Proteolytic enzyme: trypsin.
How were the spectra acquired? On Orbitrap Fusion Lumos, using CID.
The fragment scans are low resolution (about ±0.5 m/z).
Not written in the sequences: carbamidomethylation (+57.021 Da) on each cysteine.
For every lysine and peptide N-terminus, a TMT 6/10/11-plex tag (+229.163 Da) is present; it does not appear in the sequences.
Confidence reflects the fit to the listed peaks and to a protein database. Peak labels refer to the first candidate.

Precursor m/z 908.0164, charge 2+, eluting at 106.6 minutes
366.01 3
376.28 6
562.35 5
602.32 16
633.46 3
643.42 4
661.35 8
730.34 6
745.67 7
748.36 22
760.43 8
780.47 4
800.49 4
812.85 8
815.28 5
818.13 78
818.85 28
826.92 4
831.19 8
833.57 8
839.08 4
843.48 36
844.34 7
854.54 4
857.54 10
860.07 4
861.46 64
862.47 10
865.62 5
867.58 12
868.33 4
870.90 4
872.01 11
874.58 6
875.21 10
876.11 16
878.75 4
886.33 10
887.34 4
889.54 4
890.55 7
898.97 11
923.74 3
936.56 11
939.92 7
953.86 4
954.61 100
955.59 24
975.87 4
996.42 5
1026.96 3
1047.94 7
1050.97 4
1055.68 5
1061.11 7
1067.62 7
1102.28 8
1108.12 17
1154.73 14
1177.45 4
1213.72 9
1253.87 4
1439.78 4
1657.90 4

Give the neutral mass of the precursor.
By the relation M = (m/z − 1.00728) × 2, M is 1814.018 Da.

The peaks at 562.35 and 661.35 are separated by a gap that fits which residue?
The residue matching the gap of 99.00 is valine (V), residue mass 99.07.

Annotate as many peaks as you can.
y3 at 602.32 | y5 at 760.43 | y6 at 857.54 | y7 at 954.61 | y8 at 1067.62 | y9 at 1154.73 | y10 at 1253.87 | b4 at 562.35 | b5 at 661.35 | b6 at 748.36 | b7 at 861.46 | b9 at 1055.68 | b11 at 1213.72 | b13 at 1439.78 | y7-18 at 936.56 | b5-18 at 643.42 | b6-18 at 730.34 | b7-18 at 843.48 | a5 at 633.46 | a7 at 833.57 | parent-18^2 at 898.97 | b7-18+i at 844.34 | b7+i at 862.47 | y7+i at 955.59

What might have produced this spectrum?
{"SSASVSLPPGTPEK": "confident"}

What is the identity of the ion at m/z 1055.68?
The ion b9 gives the peak at m/z 1055.68; it corresponds to the first 9 residues (SSASVSLPP), charge 1+.

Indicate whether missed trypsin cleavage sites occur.
There are none.